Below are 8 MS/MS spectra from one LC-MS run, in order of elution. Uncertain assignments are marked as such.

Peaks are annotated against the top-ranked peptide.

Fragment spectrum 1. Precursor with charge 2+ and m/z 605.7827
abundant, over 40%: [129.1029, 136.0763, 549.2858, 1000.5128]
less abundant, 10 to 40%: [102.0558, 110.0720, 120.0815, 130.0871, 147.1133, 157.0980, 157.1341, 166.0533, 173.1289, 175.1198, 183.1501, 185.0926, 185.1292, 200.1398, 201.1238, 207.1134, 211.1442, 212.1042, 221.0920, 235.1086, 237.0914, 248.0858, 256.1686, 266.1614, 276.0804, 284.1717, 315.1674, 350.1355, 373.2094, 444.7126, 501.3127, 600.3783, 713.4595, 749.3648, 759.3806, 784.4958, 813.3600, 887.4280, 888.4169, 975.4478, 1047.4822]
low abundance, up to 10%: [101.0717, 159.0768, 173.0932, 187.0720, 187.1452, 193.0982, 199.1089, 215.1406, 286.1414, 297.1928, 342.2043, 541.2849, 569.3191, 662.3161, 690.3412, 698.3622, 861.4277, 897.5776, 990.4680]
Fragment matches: {"147.11": "y1", "284.17": "y2", "569.32": "y4", "698.36": "y5", "861.43": "y6", "990.47": "y7", "1047.48": "y8", "221.09": "b2", "350.14": "b3", "129.10": "y1-H2O", "130.09": "y1-NH3", "266.16": "y2-H2O", "193.10": "a2", "102.06": "imm(E)", "110.07": "imm(H)", "136.08": "imm(Y)"}
Best match: YGEYEWVHK
Probability: 0.99
Backbone bonds with an ion: 7 of 8 | Organism: Homo sapiens

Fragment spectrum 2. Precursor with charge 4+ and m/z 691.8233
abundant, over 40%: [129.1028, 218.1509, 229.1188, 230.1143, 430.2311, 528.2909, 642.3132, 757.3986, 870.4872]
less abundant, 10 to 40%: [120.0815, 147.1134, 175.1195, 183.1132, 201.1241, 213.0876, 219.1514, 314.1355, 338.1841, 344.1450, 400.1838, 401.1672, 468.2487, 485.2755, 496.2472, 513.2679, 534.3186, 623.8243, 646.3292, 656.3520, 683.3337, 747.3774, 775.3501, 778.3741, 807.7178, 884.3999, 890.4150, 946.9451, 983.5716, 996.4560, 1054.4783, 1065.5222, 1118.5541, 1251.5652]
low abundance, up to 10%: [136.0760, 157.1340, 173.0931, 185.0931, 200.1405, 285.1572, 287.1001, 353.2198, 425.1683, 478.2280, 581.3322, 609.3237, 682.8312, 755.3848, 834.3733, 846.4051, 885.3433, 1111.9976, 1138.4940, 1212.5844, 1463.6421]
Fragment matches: {"147.11": "y1", "218.15": "y2", "430.23": "y4", "642.31": "y6", "755.38": "y7", "1118.55": "y10", "623.82": "y11++", "946.95": "y16++", "1112.00": "y19++", "775.35": "y20+++", "807.72": "y21+++", "884.40": "y23+++", "229.12": "b2", "344.15": "b3", "129.10": "y1-H2O", "200.14": "y2-H2O", "201.12": "a2", "314.14": "DPT internal", "401.17": "PTDS internal", "425.17": "PDPD internal"}
Best match: IDDPTDSKPEDW[Trp->Kynurenin]DKPEHIPDPDAK
Probability: 0.75
Also possible: another sequence or form (0.25)

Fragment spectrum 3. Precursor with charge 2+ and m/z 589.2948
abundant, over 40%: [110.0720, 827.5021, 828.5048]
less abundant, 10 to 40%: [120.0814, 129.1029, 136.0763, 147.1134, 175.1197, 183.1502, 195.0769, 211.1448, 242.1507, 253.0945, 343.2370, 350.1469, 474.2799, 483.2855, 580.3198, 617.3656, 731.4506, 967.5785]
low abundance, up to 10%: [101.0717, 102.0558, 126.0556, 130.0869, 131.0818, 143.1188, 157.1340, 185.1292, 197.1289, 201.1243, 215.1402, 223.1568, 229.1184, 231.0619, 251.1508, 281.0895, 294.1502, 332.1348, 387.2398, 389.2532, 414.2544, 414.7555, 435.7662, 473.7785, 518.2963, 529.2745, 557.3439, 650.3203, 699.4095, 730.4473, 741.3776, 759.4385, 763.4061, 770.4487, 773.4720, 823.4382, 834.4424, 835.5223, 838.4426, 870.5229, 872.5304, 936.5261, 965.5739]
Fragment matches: {"147.11": "y1", "294.15": "y2", "650.32": "y5", "763.41": "y6", "834.44": "y7", "231.06": "b2", "129.10": "y1-H2O", "130.09": "y1-NH3", "343.24": "y3-CH4SO", "699.41": "y6-CH4SO", "770.45": "y7-CH4SO", "102.06": "imm(E)"}
Best match: N[Deamidated]DIAINELM[Oxidation]K
Probability: 0.90
Backbone bonds with an ion: 6 of 9 | Organism: Homo sapiens

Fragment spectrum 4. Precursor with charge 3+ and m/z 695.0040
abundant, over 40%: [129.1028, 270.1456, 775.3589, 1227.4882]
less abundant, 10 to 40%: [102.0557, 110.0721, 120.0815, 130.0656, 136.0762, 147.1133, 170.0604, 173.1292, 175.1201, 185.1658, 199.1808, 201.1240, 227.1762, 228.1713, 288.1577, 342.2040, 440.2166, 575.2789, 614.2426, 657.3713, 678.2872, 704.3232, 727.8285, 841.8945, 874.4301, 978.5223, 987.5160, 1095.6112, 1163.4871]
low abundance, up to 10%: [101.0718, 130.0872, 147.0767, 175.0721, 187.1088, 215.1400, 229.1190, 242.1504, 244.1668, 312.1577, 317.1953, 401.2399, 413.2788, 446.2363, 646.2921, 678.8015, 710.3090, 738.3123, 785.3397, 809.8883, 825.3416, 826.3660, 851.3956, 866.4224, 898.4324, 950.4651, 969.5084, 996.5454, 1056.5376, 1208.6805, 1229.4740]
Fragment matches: {"147.11": "y1", "710.31": "y6", "825.34": "y7", "1227.49": "y10", "614.24": "y10++", "678.29": "y11++", "727.83": "y12++", "785.34": "y13++", "841.89": "y14++", "898.43": "y15++", "175.07": "b2", "288.16": "b3", "401.24": "b4", "129.10": "y1-H2O", "130.09": "y1-NH3", "201.12": "y2-NH3", "1163.49": "y10-CH4SO", "646.29": "y11-CH4SO++", "809.89": "y14-CH4SO++", "270.15": "b3-H2O", "851.40": "b15-NH3++", "147.08": "a2", "342.20": "LLD internal", "102.06": "imm(E)"}
Best match: SSILLDVKPW[Trp->Kynurenin]DDETDM[Oxidation]AK
Probability: 0.85
Also possible: another sequence or form (0.15)
Backbone bonds with an ion: 10 of 17 | Organism: Homo sapiens

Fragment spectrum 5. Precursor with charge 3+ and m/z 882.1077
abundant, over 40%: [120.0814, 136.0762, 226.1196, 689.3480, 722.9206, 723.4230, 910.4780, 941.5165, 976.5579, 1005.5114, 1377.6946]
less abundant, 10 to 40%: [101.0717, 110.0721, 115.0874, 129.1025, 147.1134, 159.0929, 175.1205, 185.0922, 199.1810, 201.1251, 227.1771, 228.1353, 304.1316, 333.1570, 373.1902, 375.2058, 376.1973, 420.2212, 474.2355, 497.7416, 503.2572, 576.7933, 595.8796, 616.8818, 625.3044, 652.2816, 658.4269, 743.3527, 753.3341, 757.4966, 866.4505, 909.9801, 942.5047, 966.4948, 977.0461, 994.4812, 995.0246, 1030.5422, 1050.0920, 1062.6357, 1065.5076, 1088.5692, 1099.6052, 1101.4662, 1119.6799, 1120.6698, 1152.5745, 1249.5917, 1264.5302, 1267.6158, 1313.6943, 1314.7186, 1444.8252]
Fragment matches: {"175.12": "y1", "420.22": "y4", "1005.51": "y9", "503.26": "y9++", "1152.57": "y10", "576.79": "y10++", "1377.69": "y12", "689.35": "y12++", "652.28": "b6", "753.33": "b7", "994.48": "b9", "497.74": "b9++", "1065.51": "b10", "1267.62": "b12", "1313.69": "y12-CH4SO", "1249.59": "b12-H2O", "625.30": "b12-H2O++", "373.19": "PQF internal", "474.24": "TPQF internal", "101.07": "imm(Q)", "110.07": "imm(H)", "120.08": "imm(F)", "159.09": "imm(W)"}
Best match: GHN[Deamidated]GWVTQIATTPQFPDM[Oxidation]ILSASR
Probability: 0.80
Also possible: another sequence or form (0.20)

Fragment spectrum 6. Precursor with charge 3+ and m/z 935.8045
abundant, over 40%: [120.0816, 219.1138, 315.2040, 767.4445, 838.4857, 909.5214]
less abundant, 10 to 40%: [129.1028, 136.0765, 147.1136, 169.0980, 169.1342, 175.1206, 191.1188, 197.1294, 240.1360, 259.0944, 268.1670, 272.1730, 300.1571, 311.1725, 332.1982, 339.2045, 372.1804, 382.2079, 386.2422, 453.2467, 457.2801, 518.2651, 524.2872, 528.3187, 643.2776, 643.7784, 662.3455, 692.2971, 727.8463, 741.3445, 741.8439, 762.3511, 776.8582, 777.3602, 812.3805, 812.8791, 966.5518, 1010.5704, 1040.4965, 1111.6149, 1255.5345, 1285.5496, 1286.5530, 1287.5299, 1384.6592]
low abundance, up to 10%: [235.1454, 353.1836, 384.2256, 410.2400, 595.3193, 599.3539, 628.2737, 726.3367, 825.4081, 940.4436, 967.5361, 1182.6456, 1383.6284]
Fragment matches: {"147.11": "y1", "315.20": "y3", "386.24": "y4", "457.28": "y5", "528.32": "y6", "599.35": "y7", "767.44": "y9", "384.23": "y9++", "838.49": "y10", "909.52": "y11", "1010.57": "y12", "1111.61": "y13", "1182.65": "y14", "825.41": "y28+++", "219.11": "b2", "332.20": "b3", "1285.55": "b13", "129.10": "y1-H2O", "191.12": "a2", "169.10": "AP internal", "169.13": "PV-CO internal", "197.13": "PV internal", "240.14": "AAP internal", "268.17": "APV internal", "311.17": "AAAP internal", "339.20": "AAPV internal", "382.21": "PAAAA internal", "410.24": "PVAAA internal", "453.25": "PAAAAA internal", "120.08": "imm(F)", "1286.55": "b13 isotope"}
Best match: AFLADPSAFVAAAPVAAATTAAPAAAAAPAK with an iron(III) ion in place of three protons (+52.911 Da); the site is not settled
Probability: 0.90
Organism: Homo sapiens

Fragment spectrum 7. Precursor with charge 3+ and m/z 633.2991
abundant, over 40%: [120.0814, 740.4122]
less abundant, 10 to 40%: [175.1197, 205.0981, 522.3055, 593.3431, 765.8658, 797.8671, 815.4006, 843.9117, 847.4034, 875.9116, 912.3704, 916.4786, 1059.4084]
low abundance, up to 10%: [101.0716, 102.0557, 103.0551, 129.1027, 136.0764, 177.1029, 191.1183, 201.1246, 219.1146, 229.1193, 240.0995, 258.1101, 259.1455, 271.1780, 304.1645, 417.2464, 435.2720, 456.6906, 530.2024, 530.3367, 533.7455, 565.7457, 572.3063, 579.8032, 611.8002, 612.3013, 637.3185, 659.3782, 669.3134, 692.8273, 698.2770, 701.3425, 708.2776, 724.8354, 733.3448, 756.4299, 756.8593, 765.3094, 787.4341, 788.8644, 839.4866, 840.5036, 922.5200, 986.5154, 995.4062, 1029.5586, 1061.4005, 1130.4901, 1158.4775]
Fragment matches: {"175.12": "y1", "435.27": "y3", "522.31": "y4", "593.34": "y5", "740.41": "y6", "839.49": "y7", "986.52": "y8", "611.80": "y10++", "669.31": "y11++", "733.34": "y12++", "797.87": "y13++", "847.40": "y14++", "875.91": "y15++", "205.10": "b2", "304.16": "b3", "912.37": "b8", "1059.41": "b9", "1158.48": "b10", "271.18": "y2-NH3", "922.52": "y8-CH4SO", "579.80": "y10-CH4SO++", "637.32": "y11-CH4SO++", "701.34": "y12-CH4SO++", "724.84": "y12-NH3++", "765.87": "y13-CH4SO++", "788.86": "y13-H2O++", "815.40": "y14-CH4SO++", "843.91": "y15-CH4SO++", "995.41": "b9-CH4SO", "177.10": "a2", "1130.49": "a10", "191.12": "FA-CO internal", "201.12": "VE-CO internal", "219.11": "FA internal", "229.12": "VE internal", "240.10": "EQ-H2O internal", "258.11": "EQ internal", "101.07": "imm(Q)", "102.06": "imm(E)", "120.08": "imm(F)"}
Best match: FGVEQDVDM[Oxidation]VFASFIR and a sodium ion in place of a proton (+21.982 Da), position not fixed by the fragments
Probability: 0.90
Organism: Homo sapiens

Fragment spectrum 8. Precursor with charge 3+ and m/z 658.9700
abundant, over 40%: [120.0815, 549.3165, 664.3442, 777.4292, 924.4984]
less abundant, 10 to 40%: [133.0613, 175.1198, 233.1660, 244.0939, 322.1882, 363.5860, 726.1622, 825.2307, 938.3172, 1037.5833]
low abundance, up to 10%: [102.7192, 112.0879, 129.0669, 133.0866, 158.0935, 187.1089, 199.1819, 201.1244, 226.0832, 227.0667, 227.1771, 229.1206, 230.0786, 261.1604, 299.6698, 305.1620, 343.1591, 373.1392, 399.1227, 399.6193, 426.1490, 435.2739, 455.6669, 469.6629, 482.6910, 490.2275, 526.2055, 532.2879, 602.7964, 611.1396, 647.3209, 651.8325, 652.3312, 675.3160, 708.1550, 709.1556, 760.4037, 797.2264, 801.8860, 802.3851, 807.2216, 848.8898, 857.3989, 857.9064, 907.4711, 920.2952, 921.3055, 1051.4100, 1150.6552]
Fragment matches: {"175.12": "y1", "322.19": "y2", "435.27": "y3", "549.32": "y4", "664.34": "y5", "777.43": "y6", "924.50": "y7", "1037.58": "y8", "1150.66": "y9", "801.89": "y13++", "244.09": "b2", "373.14": "b3", "726.16": "b6", "825.23": "b7", "938.32": "b8", "158.09": "y1-NH3", "305.16": "y2-NH3", "532.29": "y4-NH3", "647.32": "y5-NH3", "760.40": "y6-NH3", "907.47": "y7-NH3", "857.40": "y14-H2O++", "226.08": "b2-H2O", "227.07": "b2-NH3", "708.16": "b6-H2O", "807.22": "b7-H2O", "920.30": "b8-H2O", "797.23": "a7", "199.18": "LL-CO internal", "201.12": "ID-CO internal", "227.18": "LL internal", "229.12": "ID internal", "230.08": "DN internal", "233.17": "LF-CO internal", "261.16": "LF internal", "112.09": "imm(R-NH3)", "120.08": "imm(F)", "802.39": "y13++ isotope", "857.91": "y14-H2O++ isotope"}
Best match: DQEGQDVLLFIDNIFR with an iron(III) ion in place of three protons (+52.911 Da); the site is not settled
Probability: 0.90
Organism: Homo sapiens

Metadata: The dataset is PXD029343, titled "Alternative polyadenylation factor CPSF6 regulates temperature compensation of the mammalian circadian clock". Sample: Homo sapiens. Recorded for this sample: strain: U-2 OS; material: cells. The digestion used trypsin. Fragmentation: HCD; instrument: Q Exactive HF.